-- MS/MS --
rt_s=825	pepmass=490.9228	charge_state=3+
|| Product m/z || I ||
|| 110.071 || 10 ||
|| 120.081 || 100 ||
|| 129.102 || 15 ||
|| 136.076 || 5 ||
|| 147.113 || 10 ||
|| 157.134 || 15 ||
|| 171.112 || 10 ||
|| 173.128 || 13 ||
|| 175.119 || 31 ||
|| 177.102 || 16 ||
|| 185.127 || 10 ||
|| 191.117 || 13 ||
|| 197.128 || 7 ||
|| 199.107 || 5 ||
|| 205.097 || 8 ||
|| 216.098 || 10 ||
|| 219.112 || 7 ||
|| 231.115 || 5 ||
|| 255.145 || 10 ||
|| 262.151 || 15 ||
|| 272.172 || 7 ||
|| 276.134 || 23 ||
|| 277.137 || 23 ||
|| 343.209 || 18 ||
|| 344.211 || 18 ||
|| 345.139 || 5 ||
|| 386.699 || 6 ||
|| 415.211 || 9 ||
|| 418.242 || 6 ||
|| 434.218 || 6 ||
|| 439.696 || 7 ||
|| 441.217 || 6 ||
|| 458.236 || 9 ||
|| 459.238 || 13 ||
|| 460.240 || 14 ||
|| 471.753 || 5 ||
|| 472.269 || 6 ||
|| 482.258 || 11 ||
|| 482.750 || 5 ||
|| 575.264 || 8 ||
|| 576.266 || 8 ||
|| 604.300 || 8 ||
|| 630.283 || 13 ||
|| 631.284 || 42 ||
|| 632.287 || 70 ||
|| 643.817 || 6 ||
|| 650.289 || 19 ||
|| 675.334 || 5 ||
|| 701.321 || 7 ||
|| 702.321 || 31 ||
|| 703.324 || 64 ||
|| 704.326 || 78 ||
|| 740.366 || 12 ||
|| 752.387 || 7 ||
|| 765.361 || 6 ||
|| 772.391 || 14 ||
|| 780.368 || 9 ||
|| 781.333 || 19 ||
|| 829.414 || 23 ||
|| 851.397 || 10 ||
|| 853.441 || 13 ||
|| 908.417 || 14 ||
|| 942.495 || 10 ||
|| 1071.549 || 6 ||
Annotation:
  175.119 y1 +R
  418.242 y3 +KD
  604.300 y5 +AD
  675.334 y6 +A
  772.391 y7 +P
  386.699 y7 2+
  829.414 y8 +G
  415.211 y8 2+
  942.495 y9 +L
  471.753 y9 2+
  1071.549 y10 +E
  643.817 y12 2+ +SQ
  185.127 b2 +LA
  157.134 a2
Best candidate: LASQELGPAADKDR (confidence 99%)
Modified residues: none | Formula: C61H103N19O23 | Intensity explained: 15% | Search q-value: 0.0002 | From protein: BICD cargo adaptor 2 (BICD2, G3N3P0) | Observed mass: 1469.747 Da | Order not shown by the fragments: L1-A2, S3-Q4, A10-D11, K12-D13

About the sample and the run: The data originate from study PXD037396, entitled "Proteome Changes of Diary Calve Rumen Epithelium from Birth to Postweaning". The sample derives from Bos taurus. The sample: strain: Holstein; material: rumen epithelium. The protease used was trypsin. Peptides were fragmented with HCD and the spectra were recorded on Q Exactive HF.